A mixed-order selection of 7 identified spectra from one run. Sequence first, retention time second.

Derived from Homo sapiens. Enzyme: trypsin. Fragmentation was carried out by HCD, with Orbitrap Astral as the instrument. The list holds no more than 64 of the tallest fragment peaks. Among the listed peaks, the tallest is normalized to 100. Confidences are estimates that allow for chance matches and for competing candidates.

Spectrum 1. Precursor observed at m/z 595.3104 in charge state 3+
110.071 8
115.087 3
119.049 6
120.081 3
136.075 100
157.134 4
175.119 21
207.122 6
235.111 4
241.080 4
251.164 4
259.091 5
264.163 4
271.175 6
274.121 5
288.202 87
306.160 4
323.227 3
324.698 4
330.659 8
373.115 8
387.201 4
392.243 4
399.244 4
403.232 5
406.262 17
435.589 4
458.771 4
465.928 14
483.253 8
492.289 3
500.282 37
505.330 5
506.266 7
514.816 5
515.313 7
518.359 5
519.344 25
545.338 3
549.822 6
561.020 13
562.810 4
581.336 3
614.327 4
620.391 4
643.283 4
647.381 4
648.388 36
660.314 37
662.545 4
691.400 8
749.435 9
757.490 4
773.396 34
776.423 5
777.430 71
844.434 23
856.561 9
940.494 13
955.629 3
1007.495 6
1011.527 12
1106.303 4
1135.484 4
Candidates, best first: {"(+304.21)-TIEEYAIC(+57.02)PDLR": "secure, 99%"}
Annotated peaks: 175.119: y1, 288.202: y2, 403.232: y3, 500.282: y4, 660.314: y5, 330.659: y5++, 773.396: y6, 387.201: y6++, 844.434: y7, 1007.495: y8, 406.262: b1, 519.344: b2, 648.388: b3, 777.430: b4, 940.494: b5, 1011.527: b6, 271.175: y2-NH3, 483.253: y4-NH3, 643.283: y5-NH3, 620.391: a3, 749.435: a4, 241.080: int(EE-H2O), 259.091: int(EE), 274.121: int(IC(+57.02)), 373.115: int(C(+57.02)PD), 136.075: Imm-Y
Retention time: 8.5 min

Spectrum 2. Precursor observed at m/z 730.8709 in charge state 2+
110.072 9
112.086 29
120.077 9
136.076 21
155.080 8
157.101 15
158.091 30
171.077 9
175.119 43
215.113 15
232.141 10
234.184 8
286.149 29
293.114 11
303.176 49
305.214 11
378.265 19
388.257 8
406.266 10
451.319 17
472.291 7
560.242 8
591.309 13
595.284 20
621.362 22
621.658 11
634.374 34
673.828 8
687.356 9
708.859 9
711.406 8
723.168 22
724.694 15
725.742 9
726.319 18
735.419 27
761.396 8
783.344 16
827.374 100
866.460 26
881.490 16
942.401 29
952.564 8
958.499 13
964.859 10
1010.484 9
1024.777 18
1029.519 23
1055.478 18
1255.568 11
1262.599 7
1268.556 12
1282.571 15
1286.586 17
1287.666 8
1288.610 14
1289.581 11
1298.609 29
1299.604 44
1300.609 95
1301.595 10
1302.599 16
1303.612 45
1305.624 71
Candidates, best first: {"(+304.21)-TLDTMYEAGR": "secure, 99%"}
Annotated peaks: 175.119: y1, 232.141: y2, 303.176: y3, 595.284: y5, 726.319: y6, 827.374: y7, 942.401: y8, 1055.478: y9, 406.266: b1, 634.374: b3, 735.419: b4, 866.460: b5, 1029.519: b6, 158.091: y1-NH3, 215.113: y2-NH3, 286.149: y3-NH3, 378.265: a1, 293.114: int(YE), 112.086: Imm-R-NH3, 136.076: Imm-Y, 305.214: intact tag
Retention time: 4.4 min

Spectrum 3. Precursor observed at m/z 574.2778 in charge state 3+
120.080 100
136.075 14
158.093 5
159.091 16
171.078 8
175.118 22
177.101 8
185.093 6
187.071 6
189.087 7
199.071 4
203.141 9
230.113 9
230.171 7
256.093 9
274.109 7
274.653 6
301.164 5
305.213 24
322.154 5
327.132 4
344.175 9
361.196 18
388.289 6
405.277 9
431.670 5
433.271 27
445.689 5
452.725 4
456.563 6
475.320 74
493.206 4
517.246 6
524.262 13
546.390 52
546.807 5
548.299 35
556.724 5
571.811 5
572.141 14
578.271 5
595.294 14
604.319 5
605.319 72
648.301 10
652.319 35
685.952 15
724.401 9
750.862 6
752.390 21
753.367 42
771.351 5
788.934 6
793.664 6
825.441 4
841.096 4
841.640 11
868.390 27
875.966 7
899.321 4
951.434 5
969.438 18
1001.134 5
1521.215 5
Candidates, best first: {"(+304.21)-QDGFTDTGAYWR": "secure, 99%"}
Annotated peaks: 175.118: y1, 361.196: y2, 524.262: y3, 595.294: y4, 652.319: y5, 753.367: y6, 868.390: y7, 969.438: y8, 433.271: b1, 548.299: b2, 605.319: b3, 752.390: b4, 158.093: y1-NH3, 344.175: y2-NH3, 578.271: y4-NH3, 951.434: b6-NH3, 405.277: a1, 230.113: int(TGA), 120.080: Imm-F, 136.075: Imm-Y, 159.091: Imm-W, 305.213: intact tag
Retention time: 6.1 min

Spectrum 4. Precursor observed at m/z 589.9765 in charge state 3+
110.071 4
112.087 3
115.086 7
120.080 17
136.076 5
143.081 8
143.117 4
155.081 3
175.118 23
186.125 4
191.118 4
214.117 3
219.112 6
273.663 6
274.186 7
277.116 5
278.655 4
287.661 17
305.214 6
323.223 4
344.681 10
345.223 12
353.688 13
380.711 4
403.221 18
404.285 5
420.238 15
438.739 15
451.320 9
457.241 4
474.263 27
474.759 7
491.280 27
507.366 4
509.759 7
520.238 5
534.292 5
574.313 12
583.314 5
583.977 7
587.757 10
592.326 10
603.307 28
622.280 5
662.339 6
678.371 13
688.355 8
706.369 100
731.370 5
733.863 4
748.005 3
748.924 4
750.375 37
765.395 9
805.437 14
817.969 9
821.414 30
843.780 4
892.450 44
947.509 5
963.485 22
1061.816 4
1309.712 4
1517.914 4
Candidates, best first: {"(+304.21)-DATNVAAAFEEAVR": "secure, 99%"}
Annotated peaks: 175.118: y1, 274.186: y2, 345.223: y3, 474.263: y4, 603.307: y5, 750.375: y6, 821.414: y7, 892.450: y8, 963.485: y9, 420.238: b1, 491.280: b2, 592.326: b3, 706.369: b4, 805.437: b5, 947.509: b7, 457.241: y4-NH3, 574.313: b3-H2O, 688.355: b4-H2O, 678.371: a4, 583.977: precursor-H2O+++, 115.086: int(AA-CO), 143.081: int(AA), 186.125: int(NV-CO), 191.118: int(AF-CO), 214.117: int(NV), 219.112: int(AF), 277.116: int(FE), 112.087: Imm-R-NH3, 120.080: Imm-F, 305.214: intact tag
Retention time: 10.1 min

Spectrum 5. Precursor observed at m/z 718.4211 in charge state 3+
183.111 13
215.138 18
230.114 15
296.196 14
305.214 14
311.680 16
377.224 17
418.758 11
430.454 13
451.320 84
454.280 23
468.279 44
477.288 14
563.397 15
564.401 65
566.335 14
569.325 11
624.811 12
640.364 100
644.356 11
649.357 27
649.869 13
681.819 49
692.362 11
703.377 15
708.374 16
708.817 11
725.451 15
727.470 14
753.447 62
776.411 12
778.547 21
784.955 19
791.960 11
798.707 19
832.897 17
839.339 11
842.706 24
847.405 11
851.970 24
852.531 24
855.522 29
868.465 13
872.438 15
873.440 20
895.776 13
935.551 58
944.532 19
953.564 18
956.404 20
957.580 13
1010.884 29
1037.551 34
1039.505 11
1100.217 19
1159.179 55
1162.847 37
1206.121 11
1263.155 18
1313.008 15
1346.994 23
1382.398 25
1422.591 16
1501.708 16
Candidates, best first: {"(+304.21)-YTALVTLMTQYIK(+304.21)": "secure, 99%"}
Annotated peaks: 451.320: y1, 564.401: y2, 727.470: y3, 855.522: y4, 468.279: b1, 569.325: b2, 640.364: b3, 753.447: b4, 953.564: b6, 935.551: b6-H2O, 725.451: a4, 305.214: intact tag
Retention time: 15.9 min

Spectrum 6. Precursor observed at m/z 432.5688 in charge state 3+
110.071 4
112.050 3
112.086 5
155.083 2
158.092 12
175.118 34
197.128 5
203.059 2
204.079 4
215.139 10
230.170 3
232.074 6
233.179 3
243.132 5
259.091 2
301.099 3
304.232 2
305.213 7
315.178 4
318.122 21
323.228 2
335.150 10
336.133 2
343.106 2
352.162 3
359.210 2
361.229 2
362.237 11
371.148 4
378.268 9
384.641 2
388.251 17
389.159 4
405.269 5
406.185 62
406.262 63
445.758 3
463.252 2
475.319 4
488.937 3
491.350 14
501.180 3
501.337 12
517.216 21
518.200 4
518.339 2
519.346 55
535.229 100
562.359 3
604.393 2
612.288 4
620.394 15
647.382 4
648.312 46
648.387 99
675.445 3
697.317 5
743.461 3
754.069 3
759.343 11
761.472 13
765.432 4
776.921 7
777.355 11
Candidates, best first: {"(+304.21)-TLEIEAC(+57.02)R": "secure, 99%"}
Annotated peaks: 175.118: y1, 335.150: y2, 406.185: y3, 535.229: y4, 648.312: y5, 777.355: y6, 406.262: b1, 519.346: b2, 648.387: b3, 761.472: b4, 158.092: y1-NH3, 318.122: y2-NH3, 389.159: y3-NH3, 517.216: y4-H2O, 518.200: y4-NH3, 759.343: y6-H2O, 501.337: b2-H2O, 743.461: b4-H2O, 378.268: a1, 491.350: a2, 620.394: a3, 204.079: int(AC(+57.02)-CO), 215.139: int(LE-CO), 232.074: int(AC(+57.02)), 243.132: int(LE), 112.086: Imm-R-NH3, 305.213: intact tag
Retention time: 3.8 min

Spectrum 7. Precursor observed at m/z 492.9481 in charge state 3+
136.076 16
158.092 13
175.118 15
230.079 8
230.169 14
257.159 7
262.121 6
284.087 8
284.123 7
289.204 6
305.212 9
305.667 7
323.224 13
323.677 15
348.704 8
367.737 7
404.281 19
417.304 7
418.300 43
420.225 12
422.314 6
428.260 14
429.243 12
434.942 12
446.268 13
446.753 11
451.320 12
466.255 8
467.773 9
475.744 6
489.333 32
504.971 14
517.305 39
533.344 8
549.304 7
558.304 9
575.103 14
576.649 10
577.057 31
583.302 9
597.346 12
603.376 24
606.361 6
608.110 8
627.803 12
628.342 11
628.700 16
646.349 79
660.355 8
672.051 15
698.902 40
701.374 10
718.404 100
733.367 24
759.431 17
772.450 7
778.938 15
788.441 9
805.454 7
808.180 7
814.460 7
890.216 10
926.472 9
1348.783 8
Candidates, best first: {"(+304.21)-LANDIEATAVR": "secure, 99%"}
Annotated peaks: 175.118: y1, 446.268: y4, 517.305: y5, 646.349: y6, 323.677: y6++, 759.431: y7, 418.300: b1, 489.333: b2, 603.376: b3, 718.404: b4, 158.092: y1-NH3, 257.159: y2-NH3, 428.260: y4-H2O, 429.243: y4-NH3, 628.342: y6-H2O, 701.374: b4-NH3, 814.460: b5-NH3, 305.212: intact tag
Retention time: 5.8 min